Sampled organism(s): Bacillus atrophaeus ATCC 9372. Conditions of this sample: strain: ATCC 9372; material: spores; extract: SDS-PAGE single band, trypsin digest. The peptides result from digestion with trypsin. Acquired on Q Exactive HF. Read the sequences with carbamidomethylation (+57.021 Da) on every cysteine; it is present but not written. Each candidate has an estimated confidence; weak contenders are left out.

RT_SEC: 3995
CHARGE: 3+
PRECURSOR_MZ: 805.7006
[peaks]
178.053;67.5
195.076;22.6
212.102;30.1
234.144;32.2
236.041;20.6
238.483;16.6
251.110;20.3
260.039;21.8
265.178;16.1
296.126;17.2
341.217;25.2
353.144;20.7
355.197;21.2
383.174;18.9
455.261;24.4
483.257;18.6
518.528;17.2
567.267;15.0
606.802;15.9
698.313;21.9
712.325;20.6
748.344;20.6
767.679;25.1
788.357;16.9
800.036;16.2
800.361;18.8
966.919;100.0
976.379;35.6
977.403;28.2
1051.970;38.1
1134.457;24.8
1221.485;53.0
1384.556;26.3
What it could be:
* NPTGLPEKGHYSSAYDMAMMSK (0.90)
Modifications: none; Elemental formula: C103H159N27O34S3; Residues whose order the peaks leave open: G4-L5, P6-H10, S13-A14, Y15-D16, A18-M20, S21-K22
Labelled peaks: 195.08 is b2-NH3 | 212.10 is b2 | 234.14 is y2 | 296.13 is b3-NH3 | 353.14 is b4-NH3 | 355.20 is int(PEK) | 455.26 is a5 | 483.26 is b5 | 567.27 is y5 | 698.31 is y6 | 767.68 is y21^3 | 800.04 is prec-NH3^3 | 966.92 is y17^2 | 976.38 is y8 | 1051.97 is y19^2 | 1134.46 is y10 | 1221.49 is y11 | 1384.56 is y12